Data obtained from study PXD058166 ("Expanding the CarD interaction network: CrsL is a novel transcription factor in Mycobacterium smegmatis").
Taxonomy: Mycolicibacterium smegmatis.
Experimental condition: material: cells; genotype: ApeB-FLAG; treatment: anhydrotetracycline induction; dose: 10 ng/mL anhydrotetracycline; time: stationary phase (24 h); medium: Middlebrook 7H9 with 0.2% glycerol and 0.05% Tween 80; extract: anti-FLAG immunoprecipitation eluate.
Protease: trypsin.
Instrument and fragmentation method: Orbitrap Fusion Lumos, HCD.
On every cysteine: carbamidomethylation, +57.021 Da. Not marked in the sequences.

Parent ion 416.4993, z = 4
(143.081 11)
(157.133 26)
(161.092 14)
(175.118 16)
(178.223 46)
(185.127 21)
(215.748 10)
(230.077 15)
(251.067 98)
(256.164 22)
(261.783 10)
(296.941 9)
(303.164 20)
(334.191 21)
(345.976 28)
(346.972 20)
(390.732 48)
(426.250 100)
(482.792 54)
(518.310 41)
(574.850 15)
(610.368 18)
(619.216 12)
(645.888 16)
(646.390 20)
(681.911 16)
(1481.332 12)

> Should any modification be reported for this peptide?
No modification to report.

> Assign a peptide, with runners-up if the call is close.
STIAAALALALAAHGRR
Match confidence: 0.99

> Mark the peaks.
143.08 is internal AA, 157.13 is internal IA-CO, 161.09 is a(2), 175.12 is y(1), 185.13 is internal IA, 256.16 is internal IAA, 334.19 is y(6)++, 390.73 is y(7)++, 426.25 is y(8)++, 482.79 is y(9)++, 518.31 is y(10)++, 574.85 is y(11)++, 610.37 is y(12)++, 645.89 is y(13)++, 646.39 is y(13)++ isotope

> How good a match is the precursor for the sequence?
Theoretical m/z 416.4995; mass error -0.5 ppm.

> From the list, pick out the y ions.
y1, y6, y7, y8, y9, y10, y11, y12 and y13.

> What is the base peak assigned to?
At m/z 426.250 the ion is y(8)++, which denotes the last 8 residues (ALAAHGRR), charge 2+.